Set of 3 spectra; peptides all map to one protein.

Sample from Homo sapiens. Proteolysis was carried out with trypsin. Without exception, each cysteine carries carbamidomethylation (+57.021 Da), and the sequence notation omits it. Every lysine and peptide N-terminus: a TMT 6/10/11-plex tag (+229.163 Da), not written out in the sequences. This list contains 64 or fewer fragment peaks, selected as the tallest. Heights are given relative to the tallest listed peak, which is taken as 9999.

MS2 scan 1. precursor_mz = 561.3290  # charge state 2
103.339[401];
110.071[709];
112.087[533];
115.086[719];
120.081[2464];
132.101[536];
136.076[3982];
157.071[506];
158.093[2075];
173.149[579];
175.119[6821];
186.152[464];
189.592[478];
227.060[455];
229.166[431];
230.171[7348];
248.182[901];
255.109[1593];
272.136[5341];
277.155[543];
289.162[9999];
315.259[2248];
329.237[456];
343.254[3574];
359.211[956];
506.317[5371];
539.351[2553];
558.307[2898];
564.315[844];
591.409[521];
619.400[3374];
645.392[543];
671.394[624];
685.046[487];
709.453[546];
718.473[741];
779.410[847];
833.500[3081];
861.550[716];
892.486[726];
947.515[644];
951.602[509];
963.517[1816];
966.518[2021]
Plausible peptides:
1) LYLVDNR: firm
Fragment assignments: 112.087 is immonium R-NH3, 136.076 is immonium Y, 158.093 is y1-NH3, 175.119 is y1, 230.171 is whole tag, 272.136 is y2-NH3, 277.155 is int YL, 289.162 is y2, 315.259 is a1, 343.254 is b1, 506.317 is b2, 591.409 is a3, 619.400 is b3, 718.473 is b4, 779.410 is y6, 833.500 is b5

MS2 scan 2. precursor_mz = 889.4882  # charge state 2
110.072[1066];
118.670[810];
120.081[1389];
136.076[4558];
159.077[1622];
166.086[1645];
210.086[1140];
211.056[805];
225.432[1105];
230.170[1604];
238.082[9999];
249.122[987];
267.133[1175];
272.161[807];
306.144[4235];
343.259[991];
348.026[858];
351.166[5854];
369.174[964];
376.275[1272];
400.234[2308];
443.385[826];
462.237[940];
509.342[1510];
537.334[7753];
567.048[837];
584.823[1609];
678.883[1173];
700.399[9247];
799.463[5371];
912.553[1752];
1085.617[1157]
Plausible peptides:
1) IGHYVLGDTLGVGTF: firm
Fragment assignments: 110.072 is immonium H, 120.081 is immonium F, 136.076 is immonium Y, 159.077 is int GT, 166.086 is y1, 230.170 is whole tag, 249.122 is y2-H2O, 267.133 is y2, 272.161 is int TLG, 306.144 is y3-H2O, 343.259 is b1, 462.237 is y5-H2O, 509.342 is a3, 537.334 is b3, 700.399 is b4, 799.463 is b5, 912.553 is b6

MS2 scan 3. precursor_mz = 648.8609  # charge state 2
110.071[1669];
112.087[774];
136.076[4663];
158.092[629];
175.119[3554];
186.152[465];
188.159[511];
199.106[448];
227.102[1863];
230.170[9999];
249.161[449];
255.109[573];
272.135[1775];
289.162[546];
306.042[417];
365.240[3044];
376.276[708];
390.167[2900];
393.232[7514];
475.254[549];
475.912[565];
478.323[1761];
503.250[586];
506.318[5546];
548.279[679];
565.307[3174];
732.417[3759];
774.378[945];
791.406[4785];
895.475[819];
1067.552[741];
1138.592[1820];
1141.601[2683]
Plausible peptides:
1) YIPEYLNR: firm
Fragment assignments: 112.087 is immonium R-NH3, 136.076 is immonium Y, 158.092 is y1-NH3, 175.119 is y1, 199.106 is int PE-CO, 227.102 is int PE, 230.170 is whole tag, 272.135 is y2-NH3, 289.162 is y2, 365.240 is a1, 390.167 is int PEY, 393.232 is b1, 478.323 is a2, 503.250 is int IPEY, 506.318 is b2, 548.279 is y4-NH3, 565.307 is y4, 732.417 is b4, 774.378 is y6-NH3, 791.406 is y6, 895.475 is b5

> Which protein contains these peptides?
5'-AMP-activated protein kinase catalytic subunit alpha-2 (PRKAA2, P54646).

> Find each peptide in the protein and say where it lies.
IGHYVLGDTLGVGTF (13-27), YIPEYLNR (232-239), LYLVDNR (457-463).

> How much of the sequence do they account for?
Residues covered: 30; residues in the protein: 552; coverage: 5%.